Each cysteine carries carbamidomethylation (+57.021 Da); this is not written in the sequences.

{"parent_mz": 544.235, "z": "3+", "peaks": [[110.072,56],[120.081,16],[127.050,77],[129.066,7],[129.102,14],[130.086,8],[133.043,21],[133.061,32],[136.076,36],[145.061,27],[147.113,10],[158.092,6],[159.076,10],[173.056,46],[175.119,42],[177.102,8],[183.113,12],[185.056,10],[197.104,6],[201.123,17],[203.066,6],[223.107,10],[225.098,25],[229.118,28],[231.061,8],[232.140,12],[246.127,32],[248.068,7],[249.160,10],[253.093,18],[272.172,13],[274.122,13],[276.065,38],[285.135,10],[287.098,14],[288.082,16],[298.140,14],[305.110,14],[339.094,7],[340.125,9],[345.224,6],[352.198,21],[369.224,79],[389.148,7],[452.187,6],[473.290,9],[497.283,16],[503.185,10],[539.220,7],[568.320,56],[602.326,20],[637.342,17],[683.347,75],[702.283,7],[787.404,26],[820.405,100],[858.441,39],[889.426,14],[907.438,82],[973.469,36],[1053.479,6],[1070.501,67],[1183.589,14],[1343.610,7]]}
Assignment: GDDCIYSHDAQPPR (0.99)
Mods: only the fixed ones
Formula: C67H99N21O25S
Monoisotopic mass: 1629.6842 Da
Matched intensity: 66%
Backbone bonds with an ion: 12 of 13
Measured neutral mass: 1629.683 Da
Order taken from the database: G1-D2
Ion assignments: 110.07 immonium H, 133.04 immonium C(cam), 136.08 immonium Y, 145.06 a2, 158.09 y1-NH3, 173.06 b2, 175.12 y1, 197.10 internal SH-CO, 203.07 internal DD-CO, 225.10 internal SH, 231.06 internal DD, 246.13 internal CI-CO, 248.07 internal DC-CO, 253.09 internal HD, 272.17 y2, 274.12 internal CI, 276.07 internal DC, 288.08 b3, 340.13 internal SHD, 352.20 y3-NH3, 369.22 y3, 389.15 internal DCI, 452.19 internal HDAQ, 497.28 y4, 503.19 internal YSHD, 568.32 y5, 683.35 y6, 820.41 y7, 889.43 y8-H2O, 907.44 y8, 1053.48 y9-NH3, 1070.50 y9, 1183.59 y10, 1343.61 y11

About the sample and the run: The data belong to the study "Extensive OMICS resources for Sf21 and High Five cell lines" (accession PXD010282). Species in the dataset: Spodoptera frugiperda and Trichoplusia ni. Experimental condition: strain: Sf21; material: cells; extract: tryptic peptides, high pH reversed-phase prefractionated; method: MaxQuant Andromeda peak list, HCD FTMS. Cleavage enzyme: trypsin. Processing: isotope clusters collapsed and converted to charge 1; other peaks left as measured.